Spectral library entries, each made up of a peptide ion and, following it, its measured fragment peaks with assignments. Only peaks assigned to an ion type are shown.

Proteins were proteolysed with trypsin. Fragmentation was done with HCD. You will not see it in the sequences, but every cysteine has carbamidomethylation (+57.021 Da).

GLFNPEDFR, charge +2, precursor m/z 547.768
84.045 0.02 (imm. E-H2O); 86.097 0.34 (imm. L/I); 87.056 0.02 (imm. N); 102.055 0.01 (imm. E); 120.081 1.00 (imm. F); 143.118 0.30 (a2); 158.093 0.03 (y1-NH3); 171.113 0.12 (b2); 175.119 0.09 (y1); 199.108 0.02 (PE-CO internal)
227.102 0.02 (PE internal); 233.165 0.02 (LF-CO internal); 234.124 0.04 (FN-CO internal); 261.159 0.02 (LF internal); 262.119 0.14 (FN internal); 300.172 0.02 (b3-H2O); 305.161 0.02 (y2-NH3); 318.181 0.04 (b3); 322.188 0.47 (y2); 332.159 0.14 (y5^2)
342.130 0.05 (PED internal); 437.214 0.06 (y3); 566.257 0.03 (y4); 645.302 0.01 (y5-H2O); 646.284 0.03 (y5-NH3); 663.310 0.52 (y5); 760.325 0.04 (y6-NH3); 777.353 0.16 (y6); 924.419 0.09 (y7)
ID confidence: 0.99